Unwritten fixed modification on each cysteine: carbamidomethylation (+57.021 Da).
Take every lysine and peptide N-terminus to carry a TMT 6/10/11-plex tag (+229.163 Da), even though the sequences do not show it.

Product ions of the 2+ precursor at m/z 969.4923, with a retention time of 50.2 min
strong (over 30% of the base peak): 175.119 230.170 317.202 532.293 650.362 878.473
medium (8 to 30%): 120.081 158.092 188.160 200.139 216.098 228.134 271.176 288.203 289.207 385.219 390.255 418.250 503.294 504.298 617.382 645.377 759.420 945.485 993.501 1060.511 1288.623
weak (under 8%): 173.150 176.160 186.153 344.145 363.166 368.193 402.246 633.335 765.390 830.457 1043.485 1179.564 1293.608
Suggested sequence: STNLNADDIDFTNLR (very strong, 99%)
Molecular formula: C79[13C]4H133N22[15N]O30
Precursor error: +0.4 ppm
Share of listed intensity explained: 95%
Cleavages seen: 14 of 14
Ions assigned:
175.119 y_1
288.203 y_2
402.246 y_3
503.294 y_4
650.362 y_5
765.390 y_6
878.473 y_7
993.501 y_8
1179.564 y_10
1293.608 y_11
317.202 b_1
418.250 b_2
532.293 b_3
645.377 b_4
759.420 b_5
830.457 b_6
945.485 b_7
1060.511 b_8
1288.623 b_10
158.092 y_1-NH3
271.176 y_2-NH3
385.219 y_3-NH3
633.335 y_5-NH3
1043.485 b_8-NH3
289.207 a_1
390.255 a_2
504.298 a_3
617.382 a_4
200.139 NL-CO internal
216.098 TN internal
228.134 NL internal
344.145 DDI internal
363.166 FTN internal
120.081 F immonium
230.170 whole tag

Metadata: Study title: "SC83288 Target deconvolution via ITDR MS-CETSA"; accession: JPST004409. Taxon: Plasmodium falciparum. Sample conditions: run type: fraction series; material: live cells; treatment: SC83288 dose series and vehicle (DMSO); thermal challenge temperature: 37 °C; TMT channels: 10-point SC83288 concentration range and DMSO; fraction: 8. Proteins were proteolysed with trypsin. Fragmentation: HCD; instrument: Q Exactive.